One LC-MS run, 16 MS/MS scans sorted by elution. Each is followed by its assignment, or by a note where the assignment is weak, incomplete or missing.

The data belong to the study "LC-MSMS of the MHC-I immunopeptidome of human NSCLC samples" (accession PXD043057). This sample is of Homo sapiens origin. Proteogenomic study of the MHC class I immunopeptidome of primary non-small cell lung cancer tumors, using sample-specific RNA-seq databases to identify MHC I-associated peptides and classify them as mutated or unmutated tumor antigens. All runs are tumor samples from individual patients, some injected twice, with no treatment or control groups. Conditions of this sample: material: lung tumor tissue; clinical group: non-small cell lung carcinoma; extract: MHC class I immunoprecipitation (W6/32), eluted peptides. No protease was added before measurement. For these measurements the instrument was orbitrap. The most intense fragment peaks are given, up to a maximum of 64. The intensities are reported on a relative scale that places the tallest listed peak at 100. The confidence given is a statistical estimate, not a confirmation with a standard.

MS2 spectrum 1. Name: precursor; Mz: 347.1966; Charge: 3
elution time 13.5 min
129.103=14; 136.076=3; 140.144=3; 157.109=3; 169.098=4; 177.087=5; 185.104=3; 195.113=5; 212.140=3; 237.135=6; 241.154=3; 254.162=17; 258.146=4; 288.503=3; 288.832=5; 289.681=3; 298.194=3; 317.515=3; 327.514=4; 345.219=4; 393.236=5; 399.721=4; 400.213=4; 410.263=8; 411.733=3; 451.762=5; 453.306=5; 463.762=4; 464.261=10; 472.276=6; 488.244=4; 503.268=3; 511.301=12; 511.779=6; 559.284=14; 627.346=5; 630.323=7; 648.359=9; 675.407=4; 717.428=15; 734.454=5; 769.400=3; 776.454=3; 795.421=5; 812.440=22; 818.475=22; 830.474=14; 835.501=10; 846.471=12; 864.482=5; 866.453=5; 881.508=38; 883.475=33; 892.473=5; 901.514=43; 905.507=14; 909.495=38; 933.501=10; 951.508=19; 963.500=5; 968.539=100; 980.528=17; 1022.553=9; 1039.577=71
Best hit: RPRAPRESA - almost certain
Backbone bonds with an ion: 7 of 8; Organism: Homo sapiens; Residues the ladder does not order: S8-A9
Explained peaks:
parent	1039.577
y8	883.475
b2	254.162
b6-NH3	717.428
y5	559.284
b7-NH3	846.471
b8-NH3	933.501
b3	410.263
y6	630.323
b2-NH3	237.135
b3-NH3	393.236
y8-NH3	866.453
b6	734.454
y2	177.087
y7-NH3	769.400
b5++	289.681
b4++	241.154

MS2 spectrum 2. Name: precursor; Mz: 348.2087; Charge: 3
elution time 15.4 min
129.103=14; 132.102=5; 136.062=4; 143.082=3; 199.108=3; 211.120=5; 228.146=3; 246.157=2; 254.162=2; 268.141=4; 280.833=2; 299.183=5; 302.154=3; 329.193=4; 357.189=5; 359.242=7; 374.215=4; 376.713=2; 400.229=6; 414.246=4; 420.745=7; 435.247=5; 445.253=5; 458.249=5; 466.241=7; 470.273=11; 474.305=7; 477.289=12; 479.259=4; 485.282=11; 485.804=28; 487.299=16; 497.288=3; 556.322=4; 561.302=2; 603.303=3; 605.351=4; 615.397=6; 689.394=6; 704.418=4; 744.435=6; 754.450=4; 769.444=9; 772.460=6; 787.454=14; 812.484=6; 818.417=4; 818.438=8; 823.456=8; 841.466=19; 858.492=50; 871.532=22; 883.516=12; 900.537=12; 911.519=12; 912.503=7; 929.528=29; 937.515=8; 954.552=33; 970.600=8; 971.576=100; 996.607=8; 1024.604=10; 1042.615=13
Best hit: AAREKQRAL - almost certain
Backbone bonds with an ion: 8 of 8; Organism: Homo sapiens; Residues the ladder does not order: none
Explained peaks:
y8	971.576
y8-NH3	954.552
y4	487.299
parent	1042.615
b8	911.519
y7	900.537
y8-H2O++	477.289
y7-NH3	883.516
internal-AREK	485.282
y4-NH3	470.273
b7-NH3	823.456
y3	359.242
b7++	420.745
y6	744.435
y5	615.397
y1	132.102
b3	299.183
internal-ARE	357.189
b5	556.322
internal-REK	414.246
b2	143.082
internal-AR	228.146

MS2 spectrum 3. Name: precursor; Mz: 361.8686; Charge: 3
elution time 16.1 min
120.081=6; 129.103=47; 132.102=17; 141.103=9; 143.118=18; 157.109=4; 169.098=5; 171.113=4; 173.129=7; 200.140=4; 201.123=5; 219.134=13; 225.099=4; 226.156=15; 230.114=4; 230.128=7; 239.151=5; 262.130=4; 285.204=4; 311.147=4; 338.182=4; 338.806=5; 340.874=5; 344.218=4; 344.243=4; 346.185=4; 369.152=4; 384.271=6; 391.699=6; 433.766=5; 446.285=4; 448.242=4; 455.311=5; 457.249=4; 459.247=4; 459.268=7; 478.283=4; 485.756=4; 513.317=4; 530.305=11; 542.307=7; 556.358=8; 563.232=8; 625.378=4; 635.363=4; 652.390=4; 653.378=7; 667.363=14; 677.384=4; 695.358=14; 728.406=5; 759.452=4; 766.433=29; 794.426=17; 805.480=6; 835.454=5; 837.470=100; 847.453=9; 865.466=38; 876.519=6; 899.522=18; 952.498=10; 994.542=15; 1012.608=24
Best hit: AVRKESGHSL - highly likely
Backbone bonds with an ion: 5 of 9; Organism: Homo sapiens; Residues the ladder does not order: A1-V2, R3-K4, E5-G7
Explained peaks:
a8	837.470
b8	865.466
a2	143.118
y1	132.102
y9-H2O	994.542
y2	219.134
b9	952.498
b8-H2O	847.453
b6-H2O	653.378
internal-VRK	384.271
b7	728.406
y2-H2O	201.123
b4	455.311
y8++	457.249
internal-SGHS	369.152
y3-H2O	338.182
y8-H2O++	448.242
b2	171.113
internal-VRKE	513.317
Likely also present: APRKTAGNRL, 3+, precursor 361.88. Ions: b2 169.098, y4 459.268, y5 530.305, b6 625.378, y7 759.452, y9 1012.608

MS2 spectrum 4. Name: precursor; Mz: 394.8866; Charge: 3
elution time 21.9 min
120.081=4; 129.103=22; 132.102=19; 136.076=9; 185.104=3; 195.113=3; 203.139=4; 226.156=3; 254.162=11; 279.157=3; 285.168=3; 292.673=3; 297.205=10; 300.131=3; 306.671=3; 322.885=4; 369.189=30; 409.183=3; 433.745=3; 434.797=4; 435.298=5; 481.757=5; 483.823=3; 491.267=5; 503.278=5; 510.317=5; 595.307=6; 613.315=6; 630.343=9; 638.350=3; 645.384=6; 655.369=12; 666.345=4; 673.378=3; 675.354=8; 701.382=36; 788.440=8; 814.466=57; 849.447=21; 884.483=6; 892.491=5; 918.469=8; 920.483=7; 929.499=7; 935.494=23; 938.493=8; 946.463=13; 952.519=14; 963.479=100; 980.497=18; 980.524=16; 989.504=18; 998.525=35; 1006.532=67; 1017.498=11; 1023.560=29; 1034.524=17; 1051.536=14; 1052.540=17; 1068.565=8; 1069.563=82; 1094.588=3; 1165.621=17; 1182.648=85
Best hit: PRDGRRAGNAL - highly likely
Backbone bonds with an ion: 5 of 10; Organism: Homo sapiens; Residues the ladder does not order: P1-R2, G4-G8
Explained peaks:
parent	1182.648
y8	814.466
b3	369.189
b8-NH3	849.447
y1	132.102
b10-NH3	1034.524
b9	980.524
a9	952.519
b2	254.162
y10-NH3	1068.565
y9	929.499
b9-H2O++	481.757
y2	203.139
b8++	433.745
internal-RAG	285.168
b4-NH3	409.183

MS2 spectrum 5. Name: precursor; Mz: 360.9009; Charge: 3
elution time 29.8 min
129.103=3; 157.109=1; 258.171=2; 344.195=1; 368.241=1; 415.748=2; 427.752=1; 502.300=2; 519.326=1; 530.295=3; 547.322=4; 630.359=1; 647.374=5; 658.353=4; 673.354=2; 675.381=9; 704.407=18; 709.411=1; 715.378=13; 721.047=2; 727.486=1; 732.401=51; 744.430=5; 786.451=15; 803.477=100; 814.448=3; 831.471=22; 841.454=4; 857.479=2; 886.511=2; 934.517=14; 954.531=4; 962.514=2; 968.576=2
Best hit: KPQTIKRPL - less likely
Explained peaks:
y6	727.486
Likely also present: RPRHQGVMV, 3+, precursor 360.53. Ions: b4 547.322, b5 675.381, b6 732.401, b7 831.471, b8 962.514

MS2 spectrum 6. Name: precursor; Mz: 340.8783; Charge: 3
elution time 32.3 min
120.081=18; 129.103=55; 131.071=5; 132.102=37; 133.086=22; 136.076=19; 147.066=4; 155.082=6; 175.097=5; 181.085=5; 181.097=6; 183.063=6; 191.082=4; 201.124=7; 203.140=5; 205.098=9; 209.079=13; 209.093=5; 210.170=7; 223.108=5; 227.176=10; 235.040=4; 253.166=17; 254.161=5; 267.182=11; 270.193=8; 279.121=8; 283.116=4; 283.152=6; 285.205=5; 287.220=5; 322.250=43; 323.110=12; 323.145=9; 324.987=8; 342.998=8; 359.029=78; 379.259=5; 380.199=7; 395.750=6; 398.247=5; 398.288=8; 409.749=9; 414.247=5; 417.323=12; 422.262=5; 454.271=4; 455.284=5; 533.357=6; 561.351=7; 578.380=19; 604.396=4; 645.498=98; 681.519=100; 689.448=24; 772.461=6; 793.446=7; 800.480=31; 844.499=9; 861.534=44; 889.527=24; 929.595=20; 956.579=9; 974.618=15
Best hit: LRKYKEAL - almost certain
Backbone bonds with an ion: 7 of 7; Organism: Homo sapiens; Residues the ladder does not order: none
Explained peaks:
a7	861.534
y1	132.102
b6-H2O	800.480
b7	889.527
b5	689.448
Y immonium	136.076
b2-NH3	253.166
b6++	409.749
b3	398.288
b2	270.193
b4	561.351
a4	533.357
y2	203.140
y7++	454.271

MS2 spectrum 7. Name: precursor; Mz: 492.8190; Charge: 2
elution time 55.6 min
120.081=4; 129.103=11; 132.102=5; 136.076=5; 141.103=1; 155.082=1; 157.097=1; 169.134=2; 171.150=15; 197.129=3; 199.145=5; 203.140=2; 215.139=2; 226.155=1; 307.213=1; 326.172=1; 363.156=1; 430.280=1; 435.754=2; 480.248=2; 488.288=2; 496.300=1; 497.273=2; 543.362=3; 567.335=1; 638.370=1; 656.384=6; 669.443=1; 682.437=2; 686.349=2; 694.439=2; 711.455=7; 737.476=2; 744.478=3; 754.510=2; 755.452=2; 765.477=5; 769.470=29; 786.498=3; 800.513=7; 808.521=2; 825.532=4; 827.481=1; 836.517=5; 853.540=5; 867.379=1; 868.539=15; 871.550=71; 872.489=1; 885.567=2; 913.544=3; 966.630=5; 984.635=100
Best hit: VVSRIRAAL - almost certain
Backbone bonds with an ion: 6 of 8; Organism: Homo sapiens; Residues the ladder does not order: S3-R4, R6-A7
Explained peaks:
parent	984.635
y7-NH3	769.470
a2	171.150
y8-NH3	868.539
b8-NH3	836.517
y1	132.102
b7-NH3	765.477
b2	199.145
b8	853.540
y7	786.498
y5	543.362
y8	885.567
b6-NH3	694.439
y2	203.140
y6-NH3	682.437
y4	430.280

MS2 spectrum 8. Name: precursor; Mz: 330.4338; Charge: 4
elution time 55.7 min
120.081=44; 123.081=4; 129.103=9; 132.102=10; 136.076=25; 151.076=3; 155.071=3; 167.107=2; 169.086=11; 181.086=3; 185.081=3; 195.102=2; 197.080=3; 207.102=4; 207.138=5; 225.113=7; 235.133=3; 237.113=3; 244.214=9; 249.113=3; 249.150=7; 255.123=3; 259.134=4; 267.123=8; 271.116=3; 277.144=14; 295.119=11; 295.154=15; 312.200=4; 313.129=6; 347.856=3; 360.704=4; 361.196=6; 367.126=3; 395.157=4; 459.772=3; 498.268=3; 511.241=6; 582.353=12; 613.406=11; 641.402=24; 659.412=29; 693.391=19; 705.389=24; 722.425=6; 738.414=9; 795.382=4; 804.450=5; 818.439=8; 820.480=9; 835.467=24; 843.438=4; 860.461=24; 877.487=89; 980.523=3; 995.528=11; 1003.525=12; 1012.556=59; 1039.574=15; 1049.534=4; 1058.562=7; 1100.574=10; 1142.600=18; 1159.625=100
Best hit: RPRSSHRYFL - highly likely
Backbone bonds with an ion: 4 of 9; Organism: Homo sapiens; Residues the ladder does not order: R1-S4, S5-H6, Y8-F9
Explained peaks:
b7	877.487
F immonium	120.081
Y immonium	136.076
b7-NH3	860.461
y1	132.102
b4++	249.150
b6++	361.196

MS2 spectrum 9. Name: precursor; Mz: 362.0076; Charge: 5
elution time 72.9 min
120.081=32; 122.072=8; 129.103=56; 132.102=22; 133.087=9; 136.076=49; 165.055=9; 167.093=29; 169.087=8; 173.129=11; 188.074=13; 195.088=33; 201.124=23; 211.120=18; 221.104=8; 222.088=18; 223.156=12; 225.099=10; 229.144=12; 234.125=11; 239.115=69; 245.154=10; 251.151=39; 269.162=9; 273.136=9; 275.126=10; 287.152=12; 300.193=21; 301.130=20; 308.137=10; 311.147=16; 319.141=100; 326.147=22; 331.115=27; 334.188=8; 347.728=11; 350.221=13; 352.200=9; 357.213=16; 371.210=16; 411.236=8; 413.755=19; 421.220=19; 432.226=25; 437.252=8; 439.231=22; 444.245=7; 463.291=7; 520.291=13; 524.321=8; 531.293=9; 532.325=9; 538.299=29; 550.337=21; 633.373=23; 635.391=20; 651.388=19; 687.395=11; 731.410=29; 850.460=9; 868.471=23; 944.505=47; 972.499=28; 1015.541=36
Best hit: not identified
Part of the spectrum fits: LTHSLVLHY, 3+, precursor 361.54. Ions: y2 319.141, b3 352.200, y3 432.226, b4 439.231, y4 531.293, y6 731.410, y7 868.471

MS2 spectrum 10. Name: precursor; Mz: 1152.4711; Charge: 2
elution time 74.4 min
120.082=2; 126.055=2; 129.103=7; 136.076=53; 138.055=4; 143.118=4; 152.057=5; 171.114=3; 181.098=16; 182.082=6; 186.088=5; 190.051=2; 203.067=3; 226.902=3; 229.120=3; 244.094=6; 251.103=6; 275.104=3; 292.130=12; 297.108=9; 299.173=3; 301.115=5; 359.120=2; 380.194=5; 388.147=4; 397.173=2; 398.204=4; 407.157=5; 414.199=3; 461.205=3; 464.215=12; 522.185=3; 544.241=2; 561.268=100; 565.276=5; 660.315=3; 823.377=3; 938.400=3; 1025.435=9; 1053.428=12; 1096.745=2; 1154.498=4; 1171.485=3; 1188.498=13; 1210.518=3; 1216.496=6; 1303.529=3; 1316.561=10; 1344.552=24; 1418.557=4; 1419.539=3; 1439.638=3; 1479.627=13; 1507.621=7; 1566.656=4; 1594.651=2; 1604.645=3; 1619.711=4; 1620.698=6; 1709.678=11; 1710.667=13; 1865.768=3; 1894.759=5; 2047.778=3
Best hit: YQDDYPRDYQYSDQGIDY - almost certain
Backbone bonds with an ion: 14 of 17; Organism: Homo sapiens; Residues the ladder does not order: Y1-Q2, P6-R7, Q14-G15
Explained peaks:
Y immonium	136.076
b10	1344.552
b13 iso1	1710.667
a9	1188.498
a11	1479.627
b8	1053.428
b2	292.130
b13	1709.678
a10	1316.561
y2	297.108
a8	1025.435
b11	1507.621
b9	1216.496
y1	182.082
b15	1894.759
b3	407.157
internal-DQG	301.115
internal-SDQG	388.147
y13	1619.711
a12	1566.656
b2-NH3	275.104
b4	522.185
internal-PRDYQ	660.315
internal-PRDYQY	823.377
b7	938.400
internal-DQGI	414.199
internal-QGI	299.173
internal-QDD	359.120
b12	1594.651

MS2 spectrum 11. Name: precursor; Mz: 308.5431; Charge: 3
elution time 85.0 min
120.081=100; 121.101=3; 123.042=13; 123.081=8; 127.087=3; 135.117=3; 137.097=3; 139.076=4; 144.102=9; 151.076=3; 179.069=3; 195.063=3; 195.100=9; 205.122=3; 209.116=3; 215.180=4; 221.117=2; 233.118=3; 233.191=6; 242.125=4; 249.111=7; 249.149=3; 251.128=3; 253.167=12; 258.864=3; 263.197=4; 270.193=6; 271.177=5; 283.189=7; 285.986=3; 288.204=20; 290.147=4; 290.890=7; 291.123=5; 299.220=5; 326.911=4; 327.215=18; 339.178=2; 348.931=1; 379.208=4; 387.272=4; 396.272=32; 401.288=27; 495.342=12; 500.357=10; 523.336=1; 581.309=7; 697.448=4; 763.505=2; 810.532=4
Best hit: LRGPVLRL - almost certain
Backbone bonds with an ion: 6 of 7; Organism: Homo sapiens; Residues the ladder does not order: R7-L8
Explained peaks:
y3	401.288
y2	288.204
b3	327.215
a5	495.342
b2-NH3	253.167
y4	500.357
b2	270.193
a3	299.220
y2-NH3	271.177
y7	810.532
b2-NH3++	127.087
b5	523.336

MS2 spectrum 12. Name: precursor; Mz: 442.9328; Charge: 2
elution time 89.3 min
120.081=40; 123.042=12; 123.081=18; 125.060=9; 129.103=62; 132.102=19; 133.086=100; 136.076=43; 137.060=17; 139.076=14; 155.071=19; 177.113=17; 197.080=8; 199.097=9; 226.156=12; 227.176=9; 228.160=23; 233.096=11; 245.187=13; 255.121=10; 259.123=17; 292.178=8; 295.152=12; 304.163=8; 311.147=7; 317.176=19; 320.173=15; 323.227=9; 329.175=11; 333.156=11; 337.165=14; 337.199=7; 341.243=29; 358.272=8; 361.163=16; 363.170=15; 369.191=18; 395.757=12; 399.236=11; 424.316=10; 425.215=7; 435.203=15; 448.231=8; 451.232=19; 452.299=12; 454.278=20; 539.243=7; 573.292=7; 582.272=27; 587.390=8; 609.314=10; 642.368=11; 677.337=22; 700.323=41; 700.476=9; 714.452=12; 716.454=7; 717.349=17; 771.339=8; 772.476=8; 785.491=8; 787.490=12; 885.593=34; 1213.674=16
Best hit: unidentified

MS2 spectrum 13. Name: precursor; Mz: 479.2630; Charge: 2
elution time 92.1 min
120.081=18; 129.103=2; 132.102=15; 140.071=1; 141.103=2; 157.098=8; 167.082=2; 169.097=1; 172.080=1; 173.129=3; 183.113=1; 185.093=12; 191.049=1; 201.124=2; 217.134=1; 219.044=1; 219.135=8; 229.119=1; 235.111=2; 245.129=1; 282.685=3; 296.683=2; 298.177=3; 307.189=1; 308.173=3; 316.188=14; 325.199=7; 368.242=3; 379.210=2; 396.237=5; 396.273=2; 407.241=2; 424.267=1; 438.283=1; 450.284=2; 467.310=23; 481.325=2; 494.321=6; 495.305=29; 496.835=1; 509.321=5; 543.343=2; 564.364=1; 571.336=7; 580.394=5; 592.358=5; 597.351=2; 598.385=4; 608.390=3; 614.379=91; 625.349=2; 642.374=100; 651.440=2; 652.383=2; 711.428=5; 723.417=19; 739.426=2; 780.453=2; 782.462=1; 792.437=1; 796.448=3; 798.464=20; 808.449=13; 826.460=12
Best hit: APRLAVDCL - highly likely
Backbone bonds with an ion: 7 of 8; Organism: Homo sapiens; Residues the ladder does not order: A1-P2
Explained peaks:
b7	723.417
y1	132.102
b3	325.199
b5	509.321
a6	580.394
b6	608.390
b3-NH3	308.173
y2	235.111
a2	141.103
a5	481.325
b4	438.283
b2	169.097
b3-H2O	307.189
Likely also present: APRAVFPSI, 2+, precursor 479.28. Ions: y2 219.135, y3 316.188, b4 396.237, b5 495.305, b6 642.374, b7 739.426, b8 826.460

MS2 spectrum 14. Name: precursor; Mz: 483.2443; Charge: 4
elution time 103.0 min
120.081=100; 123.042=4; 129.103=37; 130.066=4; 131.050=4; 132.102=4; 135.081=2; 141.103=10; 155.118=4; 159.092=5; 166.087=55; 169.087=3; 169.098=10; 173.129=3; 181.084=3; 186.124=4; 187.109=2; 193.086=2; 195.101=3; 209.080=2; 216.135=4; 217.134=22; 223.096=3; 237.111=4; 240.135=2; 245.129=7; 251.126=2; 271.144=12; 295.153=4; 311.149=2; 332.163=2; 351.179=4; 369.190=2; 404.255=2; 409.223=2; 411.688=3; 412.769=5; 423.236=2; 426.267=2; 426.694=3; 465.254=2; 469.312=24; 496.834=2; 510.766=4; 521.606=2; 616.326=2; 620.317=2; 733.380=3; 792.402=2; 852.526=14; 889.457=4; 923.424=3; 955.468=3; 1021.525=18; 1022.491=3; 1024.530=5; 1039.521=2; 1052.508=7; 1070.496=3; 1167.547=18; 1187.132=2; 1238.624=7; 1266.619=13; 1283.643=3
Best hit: PFSKKDWYDVKAPAMF - almost certain
Backbone bonds with an ion: 8 of 15; Organism: Homo sapiens; Residues the ladder does not order: P1-F2, K4-W7, Y8-D9, K11-A12, A14-M15
Explained peaks:
F immonium	120.081
y1	166.087
a2	217.134
b9	1167.547
b10	1266.619
internal-AP	169.098
internal-AP-CO	141.103
a10	1238.624
b2	245.129
W immonium	159.092
internal-SK	216.135
b7	889.457
b12++	733.380
internal-APA	240.135
b13+++	521.606
b3	332.163

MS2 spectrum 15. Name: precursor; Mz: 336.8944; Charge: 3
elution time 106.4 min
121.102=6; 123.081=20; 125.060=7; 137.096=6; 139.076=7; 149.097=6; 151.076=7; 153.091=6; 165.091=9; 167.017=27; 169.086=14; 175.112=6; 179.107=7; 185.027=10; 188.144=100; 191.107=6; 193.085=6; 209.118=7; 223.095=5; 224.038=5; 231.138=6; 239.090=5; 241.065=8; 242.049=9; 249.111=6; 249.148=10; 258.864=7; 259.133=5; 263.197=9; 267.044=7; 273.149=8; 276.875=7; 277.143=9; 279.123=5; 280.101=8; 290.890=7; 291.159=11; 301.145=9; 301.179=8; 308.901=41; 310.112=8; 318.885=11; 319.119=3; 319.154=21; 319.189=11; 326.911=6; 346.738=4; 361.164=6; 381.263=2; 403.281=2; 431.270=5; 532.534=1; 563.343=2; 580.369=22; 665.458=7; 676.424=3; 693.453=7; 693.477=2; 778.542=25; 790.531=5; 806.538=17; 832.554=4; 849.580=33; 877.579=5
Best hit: RPGLRLLAL - about even
Explained peaks:
a8	849.580
a7	778.542
b5	580.369
b7	806.538
b6	693.453
a6	665.458
b8	877.579
b6-NH3	676.424
b5-NH3	563.343

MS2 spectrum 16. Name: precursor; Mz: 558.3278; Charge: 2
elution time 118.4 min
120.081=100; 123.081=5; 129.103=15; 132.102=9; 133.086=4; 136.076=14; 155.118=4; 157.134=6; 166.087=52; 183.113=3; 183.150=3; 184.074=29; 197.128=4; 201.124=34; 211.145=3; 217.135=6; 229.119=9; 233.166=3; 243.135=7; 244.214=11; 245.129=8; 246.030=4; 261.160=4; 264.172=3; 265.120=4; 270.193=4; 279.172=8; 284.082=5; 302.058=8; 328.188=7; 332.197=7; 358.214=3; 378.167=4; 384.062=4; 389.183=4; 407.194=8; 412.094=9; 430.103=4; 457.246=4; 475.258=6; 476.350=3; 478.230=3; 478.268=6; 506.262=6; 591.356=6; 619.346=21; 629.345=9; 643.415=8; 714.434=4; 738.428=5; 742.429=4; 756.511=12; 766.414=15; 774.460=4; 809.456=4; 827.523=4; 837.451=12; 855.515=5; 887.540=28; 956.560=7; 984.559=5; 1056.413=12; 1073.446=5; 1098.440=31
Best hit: DLMIRLLEL - almost certain
Backbone bonds with an ion: 6 of 8; Organism: Homo sapiens; Residues the ladder does not order: D1-L2, M3-I4
Explained peaks:
a2	201.124
y7	887.540
b5	629.345
y1	132.102
b2	229.119
y5	643.415
y2-H2O	243.135
a8	956.560
b7	855.515
b8	984.559
a7	827.523
b6	742.429
a6	714.434
Likely also present: KYDVLFALF, 2+, precursor 558.31. Ions: y1 166.087, y2 279.172, b3 407.194, b4 506.262, b5 619.346, b6 766.414, b7 837.451